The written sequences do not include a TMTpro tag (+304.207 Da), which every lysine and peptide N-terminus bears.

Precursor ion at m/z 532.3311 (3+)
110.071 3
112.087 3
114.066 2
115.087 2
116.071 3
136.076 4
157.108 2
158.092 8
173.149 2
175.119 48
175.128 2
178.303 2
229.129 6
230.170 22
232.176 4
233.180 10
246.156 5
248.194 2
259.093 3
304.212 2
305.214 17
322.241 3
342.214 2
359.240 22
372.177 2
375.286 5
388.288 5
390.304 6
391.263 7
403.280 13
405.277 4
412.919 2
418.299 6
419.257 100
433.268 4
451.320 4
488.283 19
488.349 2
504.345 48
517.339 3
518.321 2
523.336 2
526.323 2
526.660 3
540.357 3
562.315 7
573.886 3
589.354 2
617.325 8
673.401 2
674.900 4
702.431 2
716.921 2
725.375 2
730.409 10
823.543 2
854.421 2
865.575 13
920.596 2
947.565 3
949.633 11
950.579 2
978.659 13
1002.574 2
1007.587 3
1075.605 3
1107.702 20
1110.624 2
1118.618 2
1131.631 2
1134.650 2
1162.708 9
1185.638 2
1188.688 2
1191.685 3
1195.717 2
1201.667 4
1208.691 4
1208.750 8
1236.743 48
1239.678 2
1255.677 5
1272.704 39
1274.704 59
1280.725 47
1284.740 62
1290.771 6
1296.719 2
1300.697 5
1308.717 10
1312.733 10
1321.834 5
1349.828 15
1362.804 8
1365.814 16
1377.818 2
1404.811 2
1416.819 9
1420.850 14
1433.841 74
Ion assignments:
mz,ion
112.09,immonium R-17
157.11,y1-18
158.09,y1-17
175.12,y1
229.13,y2-17
246.16,y2
305.21,whole tag
342.21,y3-17
359.24,y3
372.18,IEE internal
405.28,a1
433.27,b1
488.28,y4
526.32,prec-18^3+
526.66,prec-17^3+
617.33,y5
730.41,y6
865.58,b2
978.66,b3
1107.70,b4
1162.71,y7
1208.75,a5
1236.74,b5
1321.83,a6
1349.83,b6
Top candidate: QKIEELAR
P(correct): 0.99
Modifications: only the fixed ones
Formula: C58[13C]14H125N15[15N]4O20
Precursor error: +1.0 ppm
Share of listed intensity explained: 29%
Backbone bonds with an ion: 7 of 7
Order taken from the database: none

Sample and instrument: The biological source of the sample is Mus musculus. Sample conditions: strain: C57BL/6J; genotype: wild type; mixed in run: ages 6, 15, 24 and 30 months. The digesting enzyme was trypsin. The instrument in this experiment was Orbitrap Fusion Lumos.